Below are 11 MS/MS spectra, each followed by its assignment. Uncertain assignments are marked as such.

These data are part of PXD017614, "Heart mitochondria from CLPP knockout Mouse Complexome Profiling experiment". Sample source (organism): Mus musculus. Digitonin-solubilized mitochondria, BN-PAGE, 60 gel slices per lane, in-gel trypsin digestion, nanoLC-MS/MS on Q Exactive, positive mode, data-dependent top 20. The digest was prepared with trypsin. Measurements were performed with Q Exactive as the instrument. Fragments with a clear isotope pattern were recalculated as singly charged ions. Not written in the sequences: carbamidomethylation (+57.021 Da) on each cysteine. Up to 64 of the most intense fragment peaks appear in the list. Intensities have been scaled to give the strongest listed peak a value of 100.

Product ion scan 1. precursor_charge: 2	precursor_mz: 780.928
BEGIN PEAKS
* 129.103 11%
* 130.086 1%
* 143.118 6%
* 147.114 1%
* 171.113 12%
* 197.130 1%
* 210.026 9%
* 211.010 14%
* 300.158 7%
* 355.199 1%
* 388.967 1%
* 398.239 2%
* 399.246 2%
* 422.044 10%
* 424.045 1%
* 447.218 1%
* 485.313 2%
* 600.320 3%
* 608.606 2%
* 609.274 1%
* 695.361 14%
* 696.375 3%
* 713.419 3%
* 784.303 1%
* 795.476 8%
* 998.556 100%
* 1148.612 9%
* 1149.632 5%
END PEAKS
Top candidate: AVEIPEKVPHSQAR [0.90]
Molecular formula: C68H113N21O21; Calculated mass: 1559.8420 Da; Matched intensity: 21%; Protein: sn-1-specific diacylglycerol lipase ABHD11 (Abhd11, Q8K4F5); Stretches of unproven order: A1-V2, P5-V8, P9-R14
Fragment assignments: 143.12 [a2], 171.11 [b2], 300.16 [b3], 355.20 [int. PEK], 695.36 [y6], 1148.61 [y10]

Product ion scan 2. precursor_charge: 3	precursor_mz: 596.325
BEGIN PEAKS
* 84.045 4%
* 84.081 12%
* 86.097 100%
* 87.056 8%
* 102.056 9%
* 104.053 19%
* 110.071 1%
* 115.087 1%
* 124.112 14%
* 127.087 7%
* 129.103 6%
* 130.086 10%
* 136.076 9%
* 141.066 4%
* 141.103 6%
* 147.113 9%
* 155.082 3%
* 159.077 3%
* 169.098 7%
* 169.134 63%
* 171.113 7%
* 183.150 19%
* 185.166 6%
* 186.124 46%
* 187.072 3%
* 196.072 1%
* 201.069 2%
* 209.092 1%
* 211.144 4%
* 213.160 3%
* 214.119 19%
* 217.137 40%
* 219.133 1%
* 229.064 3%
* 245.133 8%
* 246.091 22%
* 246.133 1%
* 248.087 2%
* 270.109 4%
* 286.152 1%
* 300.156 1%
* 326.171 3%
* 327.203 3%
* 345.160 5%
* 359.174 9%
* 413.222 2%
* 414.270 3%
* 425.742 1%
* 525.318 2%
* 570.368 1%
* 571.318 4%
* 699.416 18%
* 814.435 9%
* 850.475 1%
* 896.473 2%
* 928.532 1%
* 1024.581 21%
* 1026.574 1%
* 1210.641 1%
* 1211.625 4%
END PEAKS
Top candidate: SVSVTPFTYKTTEAKK [0.60]
Fragment assignments: 84.05 [imm E-H2O], 84.08 [imm K-NH3], 102.06 [imm E], 129.10 [y1-H2O], 130.09 [y1-NH3], 136.08 [imm Y], 147.11 [y1], 169.10 [b2-H2O], 571.32 [b6], 850.48 [y15²⁺], 1211.63 [b11]

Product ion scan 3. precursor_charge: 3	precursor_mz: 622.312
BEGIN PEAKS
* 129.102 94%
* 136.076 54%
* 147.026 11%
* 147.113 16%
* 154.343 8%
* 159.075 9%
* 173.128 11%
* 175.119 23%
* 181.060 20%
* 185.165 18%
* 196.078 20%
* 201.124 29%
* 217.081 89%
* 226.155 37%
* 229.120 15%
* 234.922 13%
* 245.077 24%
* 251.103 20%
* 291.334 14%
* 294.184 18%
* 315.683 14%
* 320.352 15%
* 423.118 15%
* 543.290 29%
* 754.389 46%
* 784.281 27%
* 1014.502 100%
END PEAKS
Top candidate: LSDYFPKPYPNPEAAR [0.90]
Molecular formula: C87H125N21O25; Calculated mass: 1863.9155 Da; Matched intensity: 37%; Protein: Cytochrome c1, heme protein, mitochondrial (Cyc1, Q9D0M3); Stretches of unproven order: L1-S2, D3-K7, P8-Y9, P10-N11, P12-A15
Fragment assignments: 136.08 [imm Y], 173.13 [a2], 175.12 [y1], 201.12 [b2], 543.29 [y5], 754.39 [y7], 1014.50 [y9]

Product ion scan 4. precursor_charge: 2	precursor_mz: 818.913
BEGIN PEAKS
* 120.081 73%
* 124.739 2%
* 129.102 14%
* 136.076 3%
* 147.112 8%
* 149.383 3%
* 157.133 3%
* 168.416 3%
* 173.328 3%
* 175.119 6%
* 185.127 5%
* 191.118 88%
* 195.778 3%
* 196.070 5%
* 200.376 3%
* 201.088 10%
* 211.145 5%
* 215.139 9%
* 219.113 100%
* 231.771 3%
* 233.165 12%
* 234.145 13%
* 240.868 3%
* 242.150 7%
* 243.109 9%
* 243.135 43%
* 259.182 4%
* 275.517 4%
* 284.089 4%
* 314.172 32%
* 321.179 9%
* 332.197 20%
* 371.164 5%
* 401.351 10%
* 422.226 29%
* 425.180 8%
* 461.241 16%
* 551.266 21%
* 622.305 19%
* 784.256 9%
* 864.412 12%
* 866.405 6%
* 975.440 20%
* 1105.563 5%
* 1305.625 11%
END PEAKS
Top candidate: AFLEALQNQAETSSK [0.99]
Molecular formula: C70H113N19O26; Calculated mass: 1635.8104 Da; Matched intensity: 84%; Protein: Heat shock protein 75 kDa, mitochondrial (Trap1, Q9CQN1); Stretches of unproven order: A1-F2, L6-Q7, N8-Q9
Fragment assignments: 120.08 [imm F], 129.10 [y1-H2O], 147.11 [y1], 157.13 [int. AL-CO], 185.13 [int. AL], 191.12 [a2], 201.09 [int. EA], 215.14 [int. LE-CO], 219.11 [b2], 234.15 [y2], 242.15 [int. LQ], 243.11 [int. QN], 243.14 [int. LE], 314.17 [int. LEA], 321.18 [y3], 332.20 [b3], 422.23 [y4], 461.24 [b4], 551.27 [y5], 622.31 [y6], 864.41 [y8], 975.44 [y9-NH3], 1105.56 [y10], 1305.63 [y12]

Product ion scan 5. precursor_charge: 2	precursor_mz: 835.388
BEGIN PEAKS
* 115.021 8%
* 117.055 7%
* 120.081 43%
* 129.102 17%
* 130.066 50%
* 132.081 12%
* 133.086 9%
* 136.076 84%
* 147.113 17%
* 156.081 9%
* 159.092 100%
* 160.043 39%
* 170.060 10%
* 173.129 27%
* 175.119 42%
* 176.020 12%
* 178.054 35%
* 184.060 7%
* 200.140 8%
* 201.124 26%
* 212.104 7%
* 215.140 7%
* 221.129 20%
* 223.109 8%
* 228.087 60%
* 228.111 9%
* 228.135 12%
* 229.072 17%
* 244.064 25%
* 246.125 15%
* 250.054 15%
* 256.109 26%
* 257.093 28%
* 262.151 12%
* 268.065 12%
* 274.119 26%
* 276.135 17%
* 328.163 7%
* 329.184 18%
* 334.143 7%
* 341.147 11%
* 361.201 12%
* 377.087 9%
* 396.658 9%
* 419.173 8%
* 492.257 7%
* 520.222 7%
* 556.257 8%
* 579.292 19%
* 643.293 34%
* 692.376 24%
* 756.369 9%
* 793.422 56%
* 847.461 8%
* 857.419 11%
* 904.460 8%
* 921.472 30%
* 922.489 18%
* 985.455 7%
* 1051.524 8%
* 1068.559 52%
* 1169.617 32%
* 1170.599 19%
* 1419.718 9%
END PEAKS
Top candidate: WSYTFQTLSFM[Oxidation]SR [0.99]
Molecular formula: C77H108N18O22S; Calculated mass: 1668.7606 Da; Matched intensity: 40%; Protein: Deoxyguanosine kinase, mitochondrial (Dguok, Q9QX60); Stretches of unproven order: W1-S2, Y3-Q6, F10-M11
Fragment assignments: 120.08 [imm F], 136.08 [imm Y], 159.09 [imm W], 175.12 [y1], 246.13 [a2], 256.11 [b2-H2O], 262.15 [y2], 274.12 [b2], 419.17 [b3-H2O], 492.26 [y4-CH4SO], 520.22 [b4-H2O], 556.26 [y4], 579.29 [y5-CH4SO], 643.29 [y5], 692.38 [y6-CH4SO], 756.37 [y6], 793.42 [y7-CH4SO], 857.42 [y7]

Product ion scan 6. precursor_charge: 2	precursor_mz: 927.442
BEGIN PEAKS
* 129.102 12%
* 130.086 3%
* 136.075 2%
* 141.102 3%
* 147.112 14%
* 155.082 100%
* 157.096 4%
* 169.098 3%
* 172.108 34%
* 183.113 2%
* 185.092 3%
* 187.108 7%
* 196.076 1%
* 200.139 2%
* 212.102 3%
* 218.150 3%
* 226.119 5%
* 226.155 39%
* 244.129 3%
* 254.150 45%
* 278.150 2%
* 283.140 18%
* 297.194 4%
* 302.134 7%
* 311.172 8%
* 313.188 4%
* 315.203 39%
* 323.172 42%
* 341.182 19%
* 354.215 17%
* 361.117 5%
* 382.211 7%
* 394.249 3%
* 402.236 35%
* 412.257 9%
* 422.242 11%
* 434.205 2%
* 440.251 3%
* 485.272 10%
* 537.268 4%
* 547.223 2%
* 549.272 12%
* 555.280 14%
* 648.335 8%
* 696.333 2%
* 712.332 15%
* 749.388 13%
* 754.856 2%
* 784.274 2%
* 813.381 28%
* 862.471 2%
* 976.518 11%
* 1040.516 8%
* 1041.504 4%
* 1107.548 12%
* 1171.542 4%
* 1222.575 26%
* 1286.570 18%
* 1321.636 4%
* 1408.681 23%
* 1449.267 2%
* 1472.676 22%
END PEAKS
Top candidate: GAPGVSVDMNITYM[Oxidation]SPAK [0.98]
Molecular formula: C79H128N20O27S2; Calculated mass: 1852.8699 Da; Matched intensity: 60%; Protein: Acyl-coenzyme A thioesterase 13 (Acot13, Q9CQR4); Stretches of unproven order: G1-P3, S6-V7, N10-I11
Fragment assignments: 129.10 [y1-H2O], 130.09 [y1-NH3], 136.08 [imm Y], 147.11 [y1], 200.14 [y2-H2O], 218.15 [y2], 226.12 [b3], 244.13 [int. GVS], 254.15 [int. PGV], 283.14 [b4], 297.19 [y3-H2O], 302.13 [int. SVD], 315.20 [y3], 341.18 [int. PGVS], 354.22 [a5], 361.12 [int. DMN], 382.21 [b5], 402.24 [y4], 440.25 [int. PGVSV], 485.27 [y5-CH4SO], 549.27 [y5], 555.28 [int. PGVSVD], 648.34 [y6-CH4SO], 712.33 [y6], 749.39 [y7-CH4SO], 813.38 [y7], 862.47 [y8-CH4SO], 1040.52 [y9], 1041.50 [b11], 1107.55 [y10-CH4SO], 1171.54 [y10], 1222.58 [y11-CH4SO], 1286.57 [y11], 1408.68 [y13-CH4SO], 1472.68 [y13]

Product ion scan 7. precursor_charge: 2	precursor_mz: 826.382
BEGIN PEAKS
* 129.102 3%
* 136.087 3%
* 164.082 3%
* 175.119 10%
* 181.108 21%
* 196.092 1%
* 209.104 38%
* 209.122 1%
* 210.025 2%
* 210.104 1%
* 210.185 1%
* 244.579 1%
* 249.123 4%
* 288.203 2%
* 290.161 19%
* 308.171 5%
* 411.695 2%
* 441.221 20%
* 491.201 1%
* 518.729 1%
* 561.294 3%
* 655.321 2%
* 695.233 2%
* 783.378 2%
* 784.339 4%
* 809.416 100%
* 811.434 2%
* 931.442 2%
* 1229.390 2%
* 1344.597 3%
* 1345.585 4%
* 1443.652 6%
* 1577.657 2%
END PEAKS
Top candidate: HAVGNNEFGAVDHER [0.90]
Molecular formula: C69H102N24O24; Calculated mass: 1650.7499 Da; Matched intensity: 46%; Protein: [Pyruvate dehydrogenase [acetyl-transferring]]-phosphatase 1, mitochondrial (Pdp1, Q3UV70); Stretches of unproven order: H1-A2, G4-F8, G9-A10, V11-D12, H13-E14
Fragment assignments: 175.12 [y1], 181.11 [a2], 209.10 [b2], 210.10 [b2+i], 290.16 [b3-H2O], 308.17 [b3], 441.22 [y3], 655.32 [y5], 783.38 [y7], 1344.60 [y12], 1443.65 [y13]

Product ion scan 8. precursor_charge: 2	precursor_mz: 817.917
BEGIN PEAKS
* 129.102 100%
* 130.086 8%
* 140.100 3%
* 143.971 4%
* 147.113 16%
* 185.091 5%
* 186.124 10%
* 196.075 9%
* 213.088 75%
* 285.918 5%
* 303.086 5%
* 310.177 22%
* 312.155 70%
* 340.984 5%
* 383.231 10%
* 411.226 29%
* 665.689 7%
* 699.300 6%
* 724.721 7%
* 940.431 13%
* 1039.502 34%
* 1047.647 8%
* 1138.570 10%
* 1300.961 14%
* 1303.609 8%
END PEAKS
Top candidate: GKPDVVVKEDEEYK [0.90]
Molecular formula: C72H115N17O26; Calculated mass: 1633.8199 Da; Matched intensity: 65%; Protein: Acetyl-CoA acetyltransferase, mitochondrial (Acat1, Q8QZT1); Stretches of unproven order: G1-K2, P3-V5, K8-E12
Fragment assignments: 129.10 [y1-H2O], 130.09 [y1-NH3], 147.11 [y1], 186.12 [b2], 310.18 [y2], 312.16 [int. PDV], 411.23 [int. PDVV], 940.43 [y7], 1039.50 [y8], 1138.57 [y9]

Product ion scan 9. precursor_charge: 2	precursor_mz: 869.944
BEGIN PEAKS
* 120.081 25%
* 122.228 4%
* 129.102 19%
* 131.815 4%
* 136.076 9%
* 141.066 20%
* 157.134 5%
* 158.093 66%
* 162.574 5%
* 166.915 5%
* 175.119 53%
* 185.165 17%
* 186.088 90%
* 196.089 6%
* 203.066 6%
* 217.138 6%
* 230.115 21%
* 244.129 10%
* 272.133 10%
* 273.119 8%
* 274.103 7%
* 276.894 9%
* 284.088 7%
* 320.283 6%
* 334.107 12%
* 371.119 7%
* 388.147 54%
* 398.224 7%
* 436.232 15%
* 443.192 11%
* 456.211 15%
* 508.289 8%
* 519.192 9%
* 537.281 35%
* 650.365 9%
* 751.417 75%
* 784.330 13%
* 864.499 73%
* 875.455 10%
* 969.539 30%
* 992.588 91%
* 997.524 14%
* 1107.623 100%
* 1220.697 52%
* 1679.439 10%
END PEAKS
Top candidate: NASDMIDKLTLTFNR [0.99]
Molecular formula: C74H123N21O25S; Calculated mass: 1737.8720 Da; Matched intensity: 76%; Protein: ATP synthase F(1) complex subunit gamma, mitochondrial (Atp5f1c, Q91VR2); Stretches of unproven order: N1-A2, F13-N14
Fragment assignments: 120.08 [imm F], 158.09 [a2], 175.12 [y1], 186.09 [b2], 203.07 [int. SD], 244.13 [int. DK], 272.13 [y2-NH3], 273.12 [b3], 274.10 [int. ASD], 334.11 [int. SDM], 371.12 [b4-NH3], 388.15 [b4], 436.23 [y3], 519.19 [b5], 537.28 [y4], 650.37 [y5], 751.42 [y6], 864.50 [y7], 992.59 [y8], 1107.62 [y9], 1220.70 [y10]

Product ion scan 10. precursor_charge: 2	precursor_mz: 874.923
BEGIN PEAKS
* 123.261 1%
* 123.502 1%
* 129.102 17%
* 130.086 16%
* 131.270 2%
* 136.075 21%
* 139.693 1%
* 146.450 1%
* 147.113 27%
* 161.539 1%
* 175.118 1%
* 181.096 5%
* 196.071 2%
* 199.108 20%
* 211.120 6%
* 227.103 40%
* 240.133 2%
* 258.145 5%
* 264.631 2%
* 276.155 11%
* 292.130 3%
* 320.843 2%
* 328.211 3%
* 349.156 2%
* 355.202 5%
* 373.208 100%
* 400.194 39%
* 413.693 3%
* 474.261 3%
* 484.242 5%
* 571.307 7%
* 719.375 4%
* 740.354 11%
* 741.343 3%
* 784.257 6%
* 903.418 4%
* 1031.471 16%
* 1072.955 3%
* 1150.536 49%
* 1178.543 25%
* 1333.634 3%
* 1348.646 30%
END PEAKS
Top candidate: ARGDGPWYQFPTPEK [0.99]
Molecular formula: C81H113N21O23; Calculated mass: 1747.8318 Da; Matched intensity: 75%; Protein: NADH dehydrogenase [ubiquinone] 1 beta subcomplex subunit 5, mitochondrial (Ndufb5, Q9CQH3); Stretches of unproven order: A1-D4, G5-W7
Fragment assignments: 129.10 [y1-H2O], 130.09 [y1-NH3], 136.08 [imm Y], 147.11 [y1], 181.10 [int. PT-H2O], 199.11 [int. PT], 211.12 [b2-NH3], 227.10 [int. PE], 258.15 [y2-H2O], 276.16 [y2], 292.13 [int. YQ], 355.20 [y3-H2O], 373.21 [y3], 400.19 [b4], 474.26 [y4], 571.31 [y5], 740.35 [b7], 903.42 [b8], 1031.47 [b9], 1178.54 [b10]

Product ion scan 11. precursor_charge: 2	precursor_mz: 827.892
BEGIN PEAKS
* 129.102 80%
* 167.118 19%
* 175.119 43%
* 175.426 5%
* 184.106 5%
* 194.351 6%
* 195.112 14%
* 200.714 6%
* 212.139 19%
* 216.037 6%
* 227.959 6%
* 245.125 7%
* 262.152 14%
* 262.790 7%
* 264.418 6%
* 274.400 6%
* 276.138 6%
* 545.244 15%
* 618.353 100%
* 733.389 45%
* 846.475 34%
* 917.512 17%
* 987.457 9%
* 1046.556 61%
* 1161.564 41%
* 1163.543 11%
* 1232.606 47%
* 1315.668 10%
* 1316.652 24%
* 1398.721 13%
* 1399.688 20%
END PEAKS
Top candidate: KM[Oxidation]M[Oxidation]ADEALDSGLVSR [0.99]
Molecular formula: C66H115N19O26S2; Calculated mass: 1653.7702 Da; Matched intensity: 64%; Protein: Delta(3,5)-Delta(2,4)-dienoyl-CoA isomerase, mitochondrial (Ech1, O35459); Stretches of unproven order: K1-M2, S10-V13
Fragment assignments: 175.12 [y1], 212.14 [b2-CH4SO], 245.13 [y2-NH3], 262.15 [y2], 276.14 [b2], 545.24 [b5-CH4SO], 618.35 [y6], 733.39 [y7], 846.48 [y8], 917.51 [y9], 1046.56 [y10], 1161.56 [y11], 1232.61 [y12]